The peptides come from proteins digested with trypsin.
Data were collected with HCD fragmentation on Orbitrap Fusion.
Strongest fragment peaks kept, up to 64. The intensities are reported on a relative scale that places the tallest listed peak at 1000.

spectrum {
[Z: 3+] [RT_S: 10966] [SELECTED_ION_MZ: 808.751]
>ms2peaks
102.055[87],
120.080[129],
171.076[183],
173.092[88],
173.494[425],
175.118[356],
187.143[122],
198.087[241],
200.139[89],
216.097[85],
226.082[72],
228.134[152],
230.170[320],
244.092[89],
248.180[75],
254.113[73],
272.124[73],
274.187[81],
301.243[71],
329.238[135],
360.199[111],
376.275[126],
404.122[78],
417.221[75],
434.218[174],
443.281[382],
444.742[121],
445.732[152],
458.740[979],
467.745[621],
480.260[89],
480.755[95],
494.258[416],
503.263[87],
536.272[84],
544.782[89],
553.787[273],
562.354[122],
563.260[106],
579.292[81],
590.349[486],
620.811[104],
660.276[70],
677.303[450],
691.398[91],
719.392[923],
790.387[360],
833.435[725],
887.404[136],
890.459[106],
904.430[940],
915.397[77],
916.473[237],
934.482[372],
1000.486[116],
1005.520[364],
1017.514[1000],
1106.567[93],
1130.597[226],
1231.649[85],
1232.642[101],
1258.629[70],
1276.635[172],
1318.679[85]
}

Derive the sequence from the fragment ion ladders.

Converting the precursor at m/z 808.751 (3+) to neutral mass gives 2423.231 Da.

Take water plus a proton (19.018) as the start and read the y series from the C-terminus:
y1 175.118: +156.100 = R
y2 274.187: +99.069 = V
y3 434.218: +160.031 = C(+57.02)
y4 563.260: +129.042 = E
y5 677.303: +114.043 = N
y6 790.387: +113.084 = L/I
y7 904.430: +114.043 = N
y8 1017.514: +113.084 = L/I
y9 1130.597: +113.083 = L/I
y10 1231.649: +101.052 = T
y11 1318.679: +87.030 = S
End of the y ladder to MH+: 1105.56 = a gap, not read here

Reading the b ions from the N-terminus, with a proton (1.007) as the start:
b1 329.238: +328.231 = V with the terminal +229.16
b2 443.281: +114.043 = N
b3 590.349: +147.068 = F
b4 719.392: +129.043 = E
b5 833.435: +114.043 = N
b6 934.482: +101.047 = T
b7 1005.520: +71.038 = A
b8 1106.567: +101.047 = T

The spectrum is assigned to (+229.16)-VNFENTATSTILNINEC(+57.02)VR, calculated mass 2423.232 Da. Telling L from I takes more than these masses.

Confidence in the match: 99%
Fragment ions:
- 102.055: Imm-E
- 120.080: Imm-F
- 173.092: internal-TA
- 175.118: y1
- 198.087: internal-NT-H2O
- 200.139: internal-LN-CO
- 216.097: internal-NT
- 226.082: internal-EN-H2O
- 228.134: internal-LN
- 230.170: cleaved tag
- 244.092: internal-EN
- 274.187: y2
- 301.243: a1
- 329.238: b1
- 404.122: internal-NEC(+57.02)
- 434.218: y3
- 443.281: b2
- 562.354: a3
- 563.260: y4
- 590.349: b3
- 660.276: y5-NH3
- 677.303: y5
- 691.398: a4
- 719.392: b4
- 790.387: y6
- 833.435: b5
- 887.404: y7-NH3
- 904.430: y7
- 916.473: b6-H2O
- 934.482: b6
- 1000.486: y8-NH3
- 1005.520: b7
- 1017.514: y8
- 1106.567: b8
- 1130.597: y9
- 1231.649: y10
- 1232.642: y10 M+1
- 1276.635: b10-H2O
- 1318.679: y11